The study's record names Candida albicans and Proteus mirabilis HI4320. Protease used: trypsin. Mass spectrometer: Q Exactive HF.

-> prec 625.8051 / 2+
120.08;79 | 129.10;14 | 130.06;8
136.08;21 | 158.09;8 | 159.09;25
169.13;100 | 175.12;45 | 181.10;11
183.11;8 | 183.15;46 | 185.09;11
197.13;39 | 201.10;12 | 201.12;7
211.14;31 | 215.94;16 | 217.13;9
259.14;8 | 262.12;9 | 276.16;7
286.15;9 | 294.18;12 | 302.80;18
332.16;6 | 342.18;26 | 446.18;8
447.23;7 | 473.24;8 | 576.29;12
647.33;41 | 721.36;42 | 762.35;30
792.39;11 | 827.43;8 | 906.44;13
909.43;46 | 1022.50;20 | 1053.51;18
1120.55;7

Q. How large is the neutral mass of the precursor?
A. Applying (m/z − 1.00728) × 2 yields 1249.596 Da.

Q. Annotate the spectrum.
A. y1 +R at 175.12 | y4 +LC[Carbamidomethyl]Q at 576.29 | y5 +A at 647.33 | y6 +D at 762.35 | y7 +F at 909.43 | y8 +L at 1022.50 | b3 +MPL at 342.18 | y1-NH3 at 158.09 | y2-NH3 at 286.15 | y3-NH3 at 446.18 | a2 at 201.10 | internal PLFD at 473.24 | immonium F at 120.08

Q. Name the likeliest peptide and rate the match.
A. MPLFDALC[Carbamidomethyl]QR
Probability: 0.99

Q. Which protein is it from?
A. Phosphoribosylformylglycinamidine synthase (purL, B4EZW3, Proteus mirabilis), residues 559 to 568.